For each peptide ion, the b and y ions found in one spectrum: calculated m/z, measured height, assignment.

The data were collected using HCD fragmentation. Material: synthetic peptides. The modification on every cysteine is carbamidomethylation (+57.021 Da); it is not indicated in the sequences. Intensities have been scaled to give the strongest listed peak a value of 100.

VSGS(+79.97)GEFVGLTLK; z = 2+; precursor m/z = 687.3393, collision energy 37
147.113 36 (y1)
187.108 29 (b2)
260.197 32 (y2)
361.245 47 (y3)
474.329 11 (y4)
531.350 100 (y5)
630.419 50 (y6)
777.487 81 (y7)
906.529 13 (y8)
963.551 19 (y9)

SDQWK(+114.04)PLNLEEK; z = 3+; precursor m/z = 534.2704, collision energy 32
147.113 7 (y1)
203.066 22 (b2)
276.155 14 (y2)
331.125 31 (b3)
380.175 5 (b5 2+)
405.198 10 (y3)
421.735 37 (y7 2+)
517.204 19 (b4)
518.282 14 (y4)
542.803 16 (y8 2+)
632.325 44 (y5)
635.843 7 (y9 2+)
745.409 21 (y6)
759.342 9 (b5)
842.462 100 (y7)
1084.600 2 (y8)

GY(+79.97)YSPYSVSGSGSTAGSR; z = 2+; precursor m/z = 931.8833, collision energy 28
175.119 4 (y1)
301.058 41 (b2)
319.172 4 (y3)
464.122 40 (b3)
491.257 5 (y5)
551.154 33 (b4)
578.289 3 (y6)
635.311 14 (y7)
648.207 4 (b5)
656.810 42 (y14 2+)
700.326 5 (y15 2+)
722.343 9 (y8)
779.364 36 (y9)
811.270 4 (b6)
866.396 100 (y10)
898.302 3 (b7)
965.465 28 (y11)
997.370 4 (b8)
1052.497 46 (y12)
1215.560 10 (y13)
1312.613 83 (y14)
1399.645 18 (y15)

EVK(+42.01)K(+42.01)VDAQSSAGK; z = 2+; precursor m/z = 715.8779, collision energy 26
147.113 4 (y1)
204.134 11 (y2)
229.118 3 (b2)
275.171 8 (y3)
362.203 9 (y4)
399.224 14 (b3)
449.235 16 (y5)
516.770 5 (y10 2+)
569.329 8 (b4)
577.294 10 (y6)
601.822 100 (y11 2+)
648.331 18 (y7)
651.357 5 (y12 2+)
668.398 6 (b5)
763.358 83 (y8)
783.425 2 (b6)
854.462 2 (b7)
862.427 83 (y9)
982.520 1 (b8)
1032.532 60 (y10)
1202.638 12 (y11)

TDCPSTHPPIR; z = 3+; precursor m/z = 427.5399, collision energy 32
175.119 13 (y1)
217.082 14 (b2)
241.658 12 (y4 2+)
288.203 1 (y2)
310.187 8 (y5 2+)
360.711 3 (y6 2+)
377.113 3 (b3)
385.256 15 (y3)
404.227 8 (y7 2+)
452.754 30 (y8 2+)
482.309 100 (y4)
532.769 9 (y9 2+)
590.282 2 (y10 2+)
619.367 15 (y5)
720.415 8 (y6)
807.447 15 (y7)
904.500 13 (y8)

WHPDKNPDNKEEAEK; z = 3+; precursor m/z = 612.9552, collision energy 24
324.146 34 (b2)
424.211 3 (y7 2+)
651.320 3 (y11 2+)
757.360 100 (y13 2+)
845.876 2 (b14 2+)

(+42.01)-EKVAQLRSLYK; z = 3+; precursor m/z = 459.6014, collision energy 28
147.113 32 (y1)
300.155 4 (b2)
310.176 9 (y2)
399.224 13 (b3)
454.272 9 (y7 2+)
477.772 4 (b8 2+)
489.790 81 (y8 2+)
534.314 3 (b9 2+)
539.324 100 (y9 2+)
603.372 78 (y10 2+)
615.846 4 (b10 2+)
779.477 4 (y6)
907.536 3 (y7)
978.573 13 (y8)
1077.641 3 (y9)

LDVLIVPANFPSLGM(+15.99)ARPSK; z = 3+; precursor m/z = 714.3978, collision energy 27
229.118 9 (b2)
328.187 29 (b3)
331.198 1 (y3)
441.271 18 (b4)
530.284 3 (y10 2+)
554.355 9 (b5)
603.819 1 (y11 2+)
653.423 3 (b6)
660.840 2 (y12 2+)
696.359 2 (y13 2+)
744.885 100 (y14 2+)
794.419 55 (y15 2+)
850.961 28 (y16 2+)
907.503 16 (y17 2+)
957.037 4 (y18 2+)
962.509 1 (y9)
1014.551 2 (y19 2+)
1059.562 14 (y10)
1206.630 2 (y11)
1488.763 3 (y14)

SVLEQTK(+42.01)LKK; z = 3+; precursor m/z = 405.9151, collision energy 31
147.113 78 (y1)
187.108 100 (b2)
275.208 58 (y2)
279.702 2 (y4 2+)
300.192 2 (b3)
330.226 8 (y5 2+)
388.292 48 (y3)
394.255 16 (y6 2+)
458.777 28 (y7 2+)
515.319 55 (y8 2+)
558.397 49 (y4)
659.445 90 (y5)
787.504 90 (y6)

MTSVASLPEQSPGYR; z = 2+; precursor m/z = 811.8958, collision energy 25
233.095 3 (b2)
320.127 2 (b3)
419.196 2 (b4)
467.225 2 (y8 2+)
490.233 3 (b5)
492.257 5 (y4)
577.265 3 (b6)
579.289 5 (y5)
690.349 4 (b7)
707.347 2 (y6)
836.390 2 (y7)
933.442 100 (y8)
1046.526 10 (y9)
1133.559 24 (y10)
1204.596 19 (y11)
1303.664 2 (y12)
1390.696 3 (y13)

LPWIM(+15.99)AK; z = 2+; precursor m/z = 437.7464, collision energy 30
147.113 3 (y1)
211.144 5 (b2)
218.150 3 (y2)
332.678 1 (y5 2+)
365.185 11 (y3)
381.204 100 (y6 2+)
397.223 3 (b3)
478.269 24 (y4)
664.349 39 (y5)
761.401 16 (y6)

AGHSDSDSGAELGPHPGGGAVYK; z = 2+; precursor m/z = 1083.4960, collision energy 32
147.113 5 (y1)
266.125 60 (b3)
310.176 14 (y2)
353.157 27 (b4)
409.245 8 (y3)
468.184 28 (b5)
480.282 5 (y4)
537.303 4 (y5)
555.216 9 (b6)
594.325 7 (y6)
651.346 11 (y7)
670.243 27 (b7)
748.399 100 (y8)
757.275 9 (b8)
814.296 8 (b9)
879.377 3 (b20 2+)
928.912 7 (b21 2+)
982.510 11 (y10)
1010.443 2 (b22 2+)
1014.376 22 (b11)
1019.467 3 (y21 2+)
1039.532 24 (y11)
1127.460 16 (b12)
1152.616 14 (y12)
1184.481 12 (b13)
1409.717 5 (y15)
1418.593 12 (b15)
1496.749 11 (y16)
1698.808 2 (y18)
1813.835 3 (y19)
1900.867 3 (y20)

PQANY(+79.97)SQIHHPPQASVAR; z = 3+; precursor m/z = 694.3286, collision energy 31
175.119 6 (y1)
226.119 28 (b2)
297.156 8 (b3)
364.706 4 (y7 2+)
413.233 42 (y8 2+)
481.762 17 (y9 2+)
503.294 1 (y5)
550.291 7 (y10 2+)
560.235 12 (b9 2+)
628.764 26 (b10 2+)
654.228 2 (b5)
677.290 4 (b11 2+)
714.379 10 (y13 2+)
728.405 11 (y7)
825.458 100 (y8)
835.894 4 (y14 2+)
869.319 2 (b7)
892.915 19 (y15 2+)
928.434 68 (y16 2+)
962.517 13 (y9)
982.403 9 (b8)
992.463 2 (y17 2+)
1099.576 4 (y10)
1119.462 20 (b9)
1256.521 6 (b10)

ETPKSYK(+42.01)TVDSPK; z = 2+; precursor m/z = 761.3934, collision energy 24
231.098 2 (b2)
244.166 6 (y2)
331.198 13 (y3)
446.225 2 (y4)
597.822 2 (y10 2+)
646.341 100 (y6)
688.341 1 (b12 2+)
696.872 10 (y12 2+)
816.446 2 (y7)
979.509 5 (y8)
1066.542 18 (y9)
1191.589 9 (b10)
1291.689 5 (y11)